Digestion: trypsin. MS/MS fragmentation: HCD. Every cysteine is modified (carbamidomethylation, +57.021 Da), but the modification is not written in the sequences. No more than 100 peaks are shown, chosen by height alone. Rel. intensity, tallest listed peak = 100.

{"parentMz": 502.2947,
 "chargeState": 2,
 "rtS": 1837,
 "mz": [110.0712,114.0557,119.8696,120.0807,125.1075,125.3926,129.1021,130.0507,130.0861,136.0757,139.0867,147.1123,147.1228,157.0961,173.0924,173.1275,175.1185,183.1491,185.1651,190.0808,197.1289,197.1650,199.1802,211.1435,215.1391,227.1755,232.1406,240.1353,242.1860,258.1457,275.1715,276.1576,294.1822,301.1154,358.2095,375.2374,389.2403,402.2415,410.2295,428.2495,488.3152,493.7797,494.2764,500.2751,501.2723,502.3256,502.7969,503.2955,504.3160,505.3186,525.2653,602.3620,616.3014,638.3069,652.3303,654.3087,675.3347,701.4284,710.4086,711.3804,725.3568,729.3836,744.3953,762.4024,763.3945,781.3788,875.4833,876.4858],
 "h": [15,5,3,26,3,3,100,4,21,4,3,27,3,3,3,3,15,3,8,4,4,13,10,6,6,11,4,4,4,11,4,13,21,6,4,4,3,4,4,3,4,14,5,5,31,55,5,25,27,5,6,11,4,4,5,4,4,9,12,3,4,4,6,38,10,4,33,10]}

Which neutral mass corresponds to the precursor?
1002.575 Da, i.e. (m/z − 1.00728) × 2.

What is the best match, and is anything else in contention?
KIEEPLFK
Estimated probability: 0.98

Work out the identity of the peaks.
120.0807 immonium F, 129.1021 y1-18, 130.0861 y1-17, 147.1123 y1, 242.1860 b2, 294.1822 y2, 358.2095 internal PLF, 493.7797 parent-17^2+, 494.2764 parent-17^2+ 13C, 500.2751 b4, 504.3160 y4, 505.3186 y4 13C, 710.4086 b6, 744.3953 y6-18, 762.4024 y6, 875.4833 y7, 876.4858 y7 13C

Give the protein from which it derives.
Serine/threonine-protein phosphatase 2A 56 kDa regulatory subunit alpha isoform (PPP2R5A, Q15172, Homo sapiens), residues 347 to 354; the same sequence is also encoded elsewhere (other genes: 1).

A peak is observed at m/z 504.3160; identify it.
The signal at m/z 504.3160 is annotated y4: the last 4 residues (PLFK), charge 1+.